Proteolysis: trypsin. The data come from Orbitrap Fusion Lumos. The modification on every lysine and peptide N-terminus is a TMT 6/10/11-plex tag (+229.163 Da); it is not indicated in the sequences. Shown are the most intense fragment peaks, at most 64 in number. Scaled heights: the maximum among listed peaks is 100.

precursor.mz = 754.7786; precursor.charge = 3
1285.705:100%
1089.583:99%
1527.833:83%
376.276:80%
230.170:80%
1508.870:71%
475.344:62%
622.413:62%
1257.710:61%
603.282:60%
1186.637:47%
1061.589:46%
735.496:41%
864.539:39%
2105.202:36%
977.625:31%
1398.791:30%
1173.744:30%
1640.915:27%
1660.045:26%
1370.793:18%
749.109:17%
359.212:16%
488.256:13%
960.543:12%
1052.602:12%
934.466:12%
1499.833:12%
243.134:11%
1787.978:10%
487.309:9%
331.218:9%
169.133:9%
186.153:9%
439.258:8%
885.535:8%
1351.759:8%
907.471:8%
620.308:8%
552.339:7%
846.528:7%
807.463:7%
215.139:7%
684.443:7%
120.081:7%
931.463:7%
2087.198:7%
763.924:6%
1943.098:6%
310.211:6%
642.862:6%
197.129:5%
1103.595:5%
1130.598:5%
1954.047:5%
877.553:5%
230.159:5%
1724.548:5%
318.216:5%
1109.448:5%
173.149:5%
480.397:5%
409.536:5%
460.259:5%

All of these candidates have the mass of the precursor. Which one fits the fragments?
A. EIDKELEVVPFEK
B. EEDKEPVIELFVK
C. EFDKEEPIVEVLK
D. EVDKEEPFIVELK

B, namely EEDKEPVIELFVK. A count of matched b and y ions gives 2 for A, 19 for B, 2 for C and 4 for D.

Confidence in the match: 0.99
Assignments: [(1285.705, "b7"), (1089.583, "b5"), (1527.833, "b9"), (376.276, "y1"), (230.170, "intact tag"), (475.344, "y2"), (622.413, "y3"), (1257.710, "a7"), (603.282, "b3"), (1186.637, "b6"), (1061.589, "a5"), (735.496, "y4"), (864.539, "y5"), (977.625, "y6"), (1398.791, "b8"), (1173.744, "y8"), (1640.915, "b10"), (1660.045, "y10"), (1370.793, "a8"), (749.109, "p-NH3³⁺"), (359.212, "b1"), (488.256, "b2"), (960.543, "b4"), (1499.833, "a9"), (243.134, "int(IE)"), (1787.978, "b11"), (487.309, "int(KE)"), (331.218, "a1"), (169.133, "int(PV-CO)"), (439.258, "int(EPVI)"), (552.339, "int(PVIEL)"), (846.528, "y5-H2O"), (215.139, "int(IE-CO)"), (120.081, "immonium F"), (310.211, "int(PVI)"), (197.129, "int(PV)"), (460.259, "a2")]